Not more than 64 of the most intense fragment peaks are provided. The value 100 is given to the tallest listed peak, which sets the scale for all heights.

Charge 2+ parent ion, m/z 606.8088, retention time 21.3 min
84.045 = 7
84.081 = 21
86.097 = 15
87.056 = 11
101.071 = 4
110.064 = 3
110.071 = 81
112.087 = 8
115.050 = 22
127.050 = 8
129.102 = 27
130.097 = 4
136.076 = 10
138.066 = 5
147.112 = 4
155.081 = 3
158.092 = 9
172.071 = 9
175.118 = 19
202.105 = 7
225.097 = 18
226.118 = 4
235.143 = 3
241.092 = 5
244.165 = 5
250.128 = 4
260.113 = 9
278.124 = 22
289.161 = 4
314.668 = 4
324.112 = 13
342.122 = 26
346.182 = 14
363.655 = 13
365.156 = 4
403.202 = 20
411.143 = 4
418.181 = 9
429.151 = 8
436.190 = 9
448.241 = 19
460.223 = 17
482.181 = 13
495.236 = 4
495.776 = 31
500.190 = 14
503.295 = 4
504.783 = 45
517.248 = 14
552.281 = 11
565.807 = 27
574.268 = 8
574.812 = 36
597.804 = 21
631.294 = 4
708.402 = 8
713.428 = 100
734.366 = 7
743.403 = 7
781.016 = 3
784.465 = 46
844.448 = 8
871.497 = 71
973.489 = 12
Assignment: M(ox)GHSAPLTNIR (very strong, 99%)
Mods: oxidation on M1
Molecular formula: C50H85N17O16S
Calculated mass: 1211.6081 Da
Backbone bonds with an ion: 6 of 10
Protein match: WD repeat-containing protein 36 (WDR36, Q8NI36)
Protein positions: 320-330
Ions assigned:
84.045 = 7 = ?
84.081 = 21 = ?
86.097 = 15 = imm. L/I
87.056 = 11 = imm. N
101.071 = 4 = ?
110.064 = 3 = ?
110.071 = 81 = imm. H
112.087 = 8 = imm. R-NH3
115.050 = 22 = ?
127.050 = 8 = ?
129.102 = 27 = ?
130.097 = 4 = ?
136.076 = 10 = ?
138.066 = 5 = ?
147.112 = 4 = ?
155.081 = 3 = ?
158.092 = 9 = y1-NH3+
172.071 = 9 = ?
175.118 = 19 = y1+
202.105 = 7 = ?
225.097 = 18 = int HS
226.118 = 4 = ?
235.143 = 3 = ?
241.092 = 5 = ?
244.165 = 5 = ?
250.128 = 4 = ?
260.113 = 9 = ?
278.124 = 22 = b3-CH4SO+
289.161 = 4 = ?
314.668 = 4 = ?
324.112 = 13 = b3-H2O+
342.122 = 26 = b3+
346.182 = 14 = ?
363.655 = 13 = ?
365.156 = 4 = b4-CH4SO+
403.202 = 20 = ?
411.143 = 4 = b4-H2O+
418.181 = 9 = ?
429.151 = 8 = b4+
436.190 = 9 = b5-CH4SO+
448.241 = 19 = ?
460.223 = 17 = ?
482.181 = 13 = b5-H2O+
495.236 = 4 = ?
495.776 = 31 = y9-H2O++
500.190 = 14 = b5+
503.295 = 4 = y4+
504.783 = 45 = y9++
517.248 = 14 = ?
552.281 = 11 = ?
565.807 = 27 = ?
574.268 = 8 = ?
574.812 = 36 = p-CH4SO++
597.804 = 21 = p-H2O++
631.294 = 4 = ?
708.402 = 8 = ?
713.428 = 100 = y6+
734.366 = 7 = ?
743.403 = 7 = ?
781.016 = 3 = ?
784.465 = 46 = y7+
844.448 = 8 = ?
871.497 = 71 = y8+
973.489 = 12 = ?

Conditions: Organism: Homo sapiens. Recorded for this sample: method: label-free. Protease used: trypsin. Fragmented by HCD.